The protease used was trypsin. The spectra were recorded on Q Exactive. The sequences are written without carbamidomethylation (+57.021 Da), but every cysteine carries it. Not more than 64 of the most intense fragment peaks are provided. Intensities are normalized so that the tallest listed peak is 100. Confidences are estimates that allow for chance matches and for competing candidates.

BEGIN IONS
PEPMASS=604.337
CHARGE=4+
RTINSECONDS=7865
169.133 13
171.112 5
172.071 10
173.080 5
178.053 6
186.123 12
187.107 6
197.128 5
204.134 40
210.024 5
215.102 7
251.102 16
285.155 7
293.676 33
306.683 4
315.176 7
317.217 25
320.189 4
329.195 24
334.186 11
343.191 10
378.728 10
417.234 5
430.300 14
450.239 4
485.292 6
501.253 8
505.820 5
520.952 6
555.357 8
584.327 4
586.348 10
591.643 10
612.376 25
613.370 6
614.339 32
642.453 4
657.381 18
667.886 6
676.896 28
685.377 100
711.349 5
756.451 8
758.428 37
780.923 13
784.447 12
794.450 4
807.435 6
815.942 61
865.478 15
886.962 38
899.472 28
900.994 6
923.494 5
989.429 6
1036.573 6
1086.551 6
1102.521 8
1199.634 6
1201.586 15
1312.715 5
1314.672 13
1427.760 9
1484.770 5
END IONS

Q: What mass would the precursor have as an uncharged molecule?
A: First m/z − 1.00728, then × 4: 2413.319 Da.

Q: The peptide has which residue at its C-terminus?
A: It is lysine (K).

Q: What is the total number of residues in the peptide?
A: Its length is 21 residues.

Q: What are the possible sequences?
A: {"TGRWLAVDYENVRPDIVLLGK": "99%"}

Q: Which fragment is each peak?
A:
171.112: internal AV
186.123: y2-H2O
187.107: y2-NH3
204.134: y2
215.102: internal VD
315.176: b3
317.217: y3
334.186: b6-H2O²⁺
343.191: b6²⁺
430.300: y4
450.239: b8²⁺
501.253: b4
505.820: y9²⁺
555.357: y10²⁺
586.348: a5
612.376: y11²⁺
614.339: b5
642.453: y6
657.381: a6
667.886: y12-H2O²⁺
676.896: y12²⁺
685.377: b6
756.451: a7
758.428: y13²⁺
784.447: b7
807.435: y14-NH3²⁺
815.942: y14²⁺
865.478: y15²⁺
899.472: b8
900.994: y16²⁺

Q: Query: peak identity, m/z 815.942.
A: The annotation at m/z 815.942 is y14²⁺, which stands for the last 14 residues (DYENVRPDIVLLGK), charge 2+.

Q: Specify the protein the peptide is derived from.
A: Ornithine aminotransferase, mitochondrial (OAT, P04181, Homo sapiens), residues 272 to 292.

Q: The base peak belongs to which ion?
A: m/z 685.377, ion b6, the first 6 residues (TGRWLA), charge 1+.

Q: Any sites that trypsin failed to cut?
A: 1 in total, after R3.